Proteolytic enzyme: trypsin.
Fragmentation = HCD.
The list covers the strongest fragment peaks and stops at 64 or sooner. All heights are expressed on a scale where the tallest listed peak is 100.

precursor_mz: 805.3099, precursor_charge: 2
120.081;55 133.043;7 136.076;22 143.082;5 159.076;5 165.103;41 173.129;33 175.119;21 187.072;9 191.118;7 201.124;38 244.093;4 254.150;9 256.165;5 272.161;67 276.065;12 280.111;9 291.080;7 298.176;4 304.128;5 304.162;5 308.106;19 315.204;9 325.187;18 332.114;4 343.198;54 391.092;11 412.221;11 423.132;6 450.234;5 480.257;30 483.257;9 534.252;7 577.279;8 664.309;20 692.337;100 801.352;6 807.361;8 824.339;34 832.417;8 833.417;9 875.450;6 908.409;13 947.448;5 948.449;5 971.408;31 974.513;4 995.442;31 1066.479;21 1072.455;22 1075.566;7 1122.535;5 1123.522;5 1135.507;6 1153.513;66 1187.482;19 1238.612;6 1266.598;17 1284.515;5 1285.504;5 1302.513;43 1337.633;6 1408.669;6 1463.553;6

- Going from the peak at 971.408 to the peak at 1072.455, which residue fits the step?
  The match is threonine (T): gap 101.047, residue mass 101.048.

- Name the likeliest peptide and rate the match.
  FC(cam)DDTFC(cam)SC(cam)LER (very high, 99%)

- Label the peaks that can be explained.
  120.081 immonium F
1302.513 y10
824.339 y6
971.408 y7
1072.455 y8
175.119 y1
664.309 y5
1187.482 y9
308.106 b2
391.092 int C(cam)DD
280.111 a2
577.279 y4
133.043 immonium C(cam)
423.132 b3
304.162 y2
Apparently also in the isolation window: SIAAISASTDPDSFAR [z=2] - b2 201.124, b3 272.161, b4 343.198, y4 480.257, y6 692.337, y7 807.361, y8 908.409, y9 995.442, y10 1066.479, y11 1153.513, y12 1266.598, y13 1337.633, y14 1408.669